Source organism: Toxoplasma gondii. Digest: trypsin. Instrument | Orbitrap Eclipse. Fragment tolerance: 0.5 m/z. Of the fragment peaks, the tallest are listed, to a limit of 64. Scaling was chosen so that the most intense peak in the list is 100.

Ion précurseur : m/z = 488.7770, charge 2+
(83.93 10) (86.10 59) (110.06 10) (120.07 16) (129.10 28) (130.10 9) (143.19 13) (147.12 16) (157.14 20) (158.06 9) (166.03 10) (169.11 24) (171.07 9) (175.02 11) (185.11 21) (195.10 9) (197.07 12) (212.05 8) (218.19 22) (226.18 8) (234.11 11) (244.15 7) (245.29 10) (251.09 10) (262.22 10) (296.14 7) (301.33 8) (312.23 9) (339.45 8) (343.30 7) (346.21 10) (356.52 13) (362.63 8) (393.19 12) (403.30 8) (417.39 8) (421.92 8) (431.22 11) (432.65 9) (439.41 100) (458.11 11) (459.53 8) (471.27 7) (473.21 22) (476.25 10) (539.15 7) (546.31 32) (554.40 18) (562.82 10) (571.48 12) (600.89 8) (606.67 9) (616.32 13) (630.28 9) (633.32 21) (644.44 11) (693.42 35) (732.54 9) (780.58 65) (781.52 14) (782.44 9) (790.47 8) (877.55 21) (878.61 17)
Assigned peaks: 147.12 is y1, 218.19 is y2, 346.21 is y3, 546.31 is y5, 693.42 is y6, 780.58 is y7, 877.55 is y8, 439.41 is y8 2+, 197.07 is b2, 431.22 is b4, 129.10 is y1-H2O, 169.11 is a2, 403.30 is a4, 86.10 is immonium L/I, 120.07 is immonium F, 781.52 is y7 M+1
Hits:
#1 VPSFSLQAK | confident
PTMs: none
Formula: C45H73N11O13
Monoisotopic mass: 975.5389 Da
Precursor error: +0.5 ppm
Intensity explained: 48%
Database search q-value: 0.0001
Stretches of unproven order: S5-L6